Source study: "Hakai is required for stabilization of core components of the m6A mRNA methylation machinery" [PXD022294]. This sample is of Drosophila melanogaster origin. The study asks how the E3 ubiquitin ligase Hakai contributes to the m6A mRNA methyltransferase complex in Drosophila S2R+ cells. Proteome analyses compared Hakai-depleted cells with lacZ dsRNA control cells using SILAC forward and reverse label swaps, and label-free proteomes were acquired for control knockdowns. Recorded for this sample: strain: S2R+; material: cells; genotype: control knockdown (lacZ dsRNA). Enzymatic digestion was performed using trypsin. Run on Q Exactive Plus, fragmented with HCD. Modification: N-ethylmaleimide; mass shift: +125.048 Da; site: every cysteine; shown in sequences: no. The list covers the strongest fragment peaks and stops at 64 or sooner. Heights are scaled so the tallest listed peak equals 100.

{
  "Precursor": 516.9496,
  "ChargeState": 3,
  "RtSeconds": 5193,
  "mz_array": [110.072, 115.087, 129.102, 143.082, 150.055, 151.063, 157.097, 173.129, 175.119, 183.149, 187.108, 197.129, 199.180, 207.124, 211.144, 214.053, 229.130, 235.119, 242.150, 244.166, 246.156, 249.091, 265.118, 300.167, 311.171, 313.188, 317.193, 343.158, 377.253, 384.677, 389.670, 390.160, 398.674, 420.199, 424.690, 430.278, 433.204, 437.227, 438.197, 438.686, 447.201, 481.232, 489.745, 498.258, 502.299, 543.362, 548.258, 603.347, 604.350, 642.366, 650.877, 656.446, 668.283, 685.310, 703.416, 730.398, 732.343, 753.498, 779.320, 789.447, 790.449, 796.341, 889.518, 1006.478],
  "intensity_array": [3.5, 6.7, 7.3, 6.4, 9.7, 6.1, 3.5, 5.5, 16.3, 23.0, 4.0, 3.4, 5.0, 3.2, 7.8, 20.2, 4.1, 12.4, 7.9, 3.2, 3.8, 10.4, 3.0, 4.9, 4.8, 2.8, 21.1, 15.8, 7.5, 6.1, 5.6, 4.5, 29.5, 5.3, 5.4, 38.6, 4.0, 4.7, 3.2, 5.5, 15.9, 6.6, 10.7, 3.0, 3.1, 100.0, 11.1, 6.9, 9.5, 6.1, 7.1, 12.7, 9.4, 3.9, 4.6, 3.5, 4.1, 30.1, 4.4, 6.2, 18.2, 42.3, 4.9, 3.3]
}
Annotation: 110.07 is immonium H, 175.12 is y1, 183.15 is internal-PI-CO, 207.12 is internal-PH-CO, 211.14 is internal-PI, 229.13 is y2-NH3, 235.12 is internal-PH, 246.16 is y2, 249.09 is b2, 300.17 is y3-NH3, 317.19 is y3, 377.25 is y7++, 389.67 is b7-H2O++, 390.16 is b7-NH3++, 398.67 is b7++, 420.20 is internal-PHAN, 430.28 is y4, 438.20 is b8-H2O++, 438.69 is b8-NH3++, 447.20 is b8++, 543.36 is y5, 548.26 is internal-PHANQ, 642.37 is y12-NH3++, 650.88 is y12++, 656.45 is y6, 668.28 is b6, 732.34 is b7-CH4SO, 753.50 is y7, 779.32 is b7-NH3, 796.34 is b7, 1006.48 is b9
Best match: TM(ox)PHANQPILIAAR [near certain]
Error: +1.8 ppm; Intensity explained: 68%; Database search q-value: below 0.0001; Source protein: Vinculin (Vinc, O46037); Residues: 784-797; Taxon: Drosophila melanogaster; Stretches of unproven order: T1-M2, P3-N6
Looks chimeric with: AAVSVTVVER (2+), giving 143.08 is b2, 242.15 is b3, 502.30 is y4, 603.35 is y5, 789.45 is y7